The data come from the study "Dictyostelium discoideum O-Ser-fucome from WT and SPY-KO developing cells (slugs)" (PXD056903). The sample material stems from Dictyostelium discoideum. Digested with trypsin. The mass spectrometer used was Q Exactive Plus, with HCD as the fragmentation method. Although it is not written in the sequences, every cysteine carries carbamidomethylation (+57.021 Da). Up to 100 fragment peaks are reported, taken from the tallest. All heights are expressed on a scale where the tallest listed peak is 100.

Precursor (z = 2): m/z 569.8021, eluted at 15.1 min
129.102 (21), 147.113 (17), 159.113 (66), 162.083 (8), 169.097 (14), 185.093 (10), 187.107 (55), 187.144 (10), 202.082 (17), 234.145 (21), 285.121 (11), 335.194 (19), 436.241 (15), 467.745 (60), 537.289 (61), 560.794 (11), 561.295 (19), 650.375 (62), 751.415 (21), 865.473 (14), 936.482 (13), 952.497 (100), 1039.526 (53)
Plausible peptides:
#1 VSSNTITTTSK - high
Modifications: none
Error: +1.7 ppm
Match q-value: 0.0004
Source protein: RCR-type E3 ubiquitin transferase (DDB_G0284853, Q54P29)
Position in protein: 2-12
Species: Dictyostelium discoideum
Order not fixed by the main ion series: none
Annotated peaks: y9 (952.497) | a2 (159.113) | y6 (650.375) | y5 (537.289) | y9-18^2 (467.745) | b2 (187.107) | y10 (1039.526) | y1-18 (129.102) | y7 (751.415) | y2 (234.145) | y3 (335.194) | precursor-17^2 (561.295) | y1 (147.113) | internal SN (202.082) | y4 (436.241) | y8 (865.473) | b2-18 (169.097) | precursor-18^2 (560.794)